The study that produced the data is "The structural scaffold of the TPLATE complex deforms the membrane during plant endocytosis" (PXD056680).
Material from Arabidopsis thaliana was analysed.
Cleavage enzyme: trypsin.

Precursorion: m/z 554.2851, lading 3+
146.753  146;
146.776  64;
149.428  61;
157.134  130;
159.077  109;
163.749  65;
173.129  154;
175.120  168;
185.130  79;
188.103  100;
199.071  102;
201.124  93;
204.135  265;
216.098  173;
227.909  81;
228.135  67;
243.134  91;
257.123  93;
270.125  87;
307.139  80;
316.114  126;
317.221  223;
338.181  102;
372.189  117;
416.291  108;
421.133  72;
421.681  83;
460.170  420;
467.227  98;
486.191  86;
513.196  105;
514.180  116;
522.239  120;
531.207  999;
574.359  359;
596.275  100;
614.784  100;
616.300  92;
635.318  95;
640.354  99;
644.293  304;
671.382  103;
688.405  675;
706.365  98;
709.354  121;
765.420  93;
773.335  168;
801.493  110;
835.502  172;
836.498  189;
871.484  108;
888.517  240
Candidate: [Carbamidomethyl]-SAEDAIESLNGTVIGK - 70%
Precursor neutral mass: 1659.833 Da
Peak annotations:
146.753  146 [?];
146.776  64 [?];
149.428  61 [?];
157.134  130 [internal-AI-CO];
159.077  109 [internal-GT];
163.749  65 [?];
173.129  154 [internal-SL-CO];
175.120  168 [?];
185.130  79 [internal-AI];
188.103  100 [a(2)];
199.071  102 [?];
201.124  93 [internal-SL];
204.135  265 [y(2)];
216.098  173 [b(2)];
227.909  81 [?];
228.135  67 [internal-LN];
243.134  91 [internal-IE];
257.123  93 [?];
270.125  87 [?];
307.139  80 [?];
316.114  126 [internal-AED];
317.221  223 [y(3)];
338.181  102 [?];
372.189  117 [internal-SLNG];
416.291  108 [y(4)];
421.133  72 [?];
421.681  83 [?];
460.170  420 [b(4)];
467.227  98 [?];
486.191  86 [?];
513.196  105 [b(5)-H2O];
514.180  116 [?];
522.239  120 [?];
531.207  999 [b(5)];
574.359  359 [y(6)];
596.275  100 [?];
614.784  100 [?];
616.300  92 [a(6)];
635.318  95 [?];
640.354  99 [?];
644.293  304 [b(6)];
671.382  103 [y(7)-NH3];
688.405  675 [y(7)];
706.365  98 [?];
709.354  121 [?];
765.420  93 [?];
773.335  168 [b(7)];
801.493  110 [y(8)];
835.502  172 [?];
836.498  189 [?];
871.484  108 [y(9)-NH3];
888.517  240 [y(9)]